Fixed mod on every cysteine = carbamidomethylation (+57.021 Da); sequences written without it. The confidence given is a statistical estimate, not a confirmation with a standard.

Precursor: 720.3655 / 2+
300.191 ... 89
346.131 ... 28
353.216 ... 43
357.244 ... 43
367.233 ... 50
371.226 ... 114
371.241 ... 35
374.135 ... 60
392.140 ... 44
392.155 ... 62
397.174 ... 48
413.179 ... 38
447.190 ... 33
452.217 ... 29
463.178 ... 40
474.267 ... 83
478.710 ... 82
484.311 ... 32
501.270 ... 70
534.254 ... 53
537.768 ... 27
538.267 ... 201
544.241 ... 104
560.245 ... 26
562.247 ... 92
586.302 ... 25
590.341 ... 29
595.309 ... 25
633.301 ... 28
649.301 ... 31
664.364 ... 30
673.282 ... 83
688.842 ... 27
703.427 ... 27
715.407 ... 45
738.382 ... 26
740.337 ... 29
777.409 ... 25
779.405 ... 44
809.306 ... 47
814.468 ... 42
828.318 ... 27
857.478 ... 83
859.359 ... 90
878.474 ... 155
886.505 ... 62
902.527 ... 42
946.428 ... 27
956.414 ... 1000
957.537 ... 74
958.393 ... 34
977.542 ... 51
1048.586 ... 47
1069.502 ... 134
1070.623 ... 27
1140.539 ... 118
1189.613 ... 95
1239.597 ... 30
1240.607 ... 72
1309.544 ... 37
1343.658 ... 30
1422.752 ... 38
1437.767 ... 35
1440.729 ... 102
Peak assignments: [(374.14, "b3-H2O"), (392.14, "b3"), (463.18, "b4"), (474.27, "y4-CH4SO"), (534.25, "a5"), (538.27, "y4"), (544.24, "b5-H2O"), (562.25, "b5"), (649.30, "y5-NH3"), (715.41, "y6-CH4SO"), (779.41, "y6"), (878.47, "y7"), (977.54, "y8"), (1048.59, "y9")]
Peptide matches:
- EDFAVVLQPFM[+15.9949]K - probable, 90%
Mods: oxidation on M11
Chemical formula: C67H102N14O19S
Calculated mass: 1438.7166 Da
Precursor error: -0.1 ppm
Cleavages seen: 5 of 11
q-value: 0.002

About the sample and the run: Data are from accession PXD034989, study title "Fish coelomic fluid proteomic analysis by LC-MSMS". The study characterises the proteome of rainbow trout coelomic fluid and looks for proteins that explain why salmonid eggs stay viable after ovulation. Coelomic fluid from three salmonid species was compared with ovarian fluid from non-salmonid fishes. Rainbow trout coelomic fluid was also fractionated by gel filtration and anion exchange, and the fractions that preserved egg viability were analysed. Enzymatic digestion was performed using trypsin. Mass spectrometer: timsTOF Pro.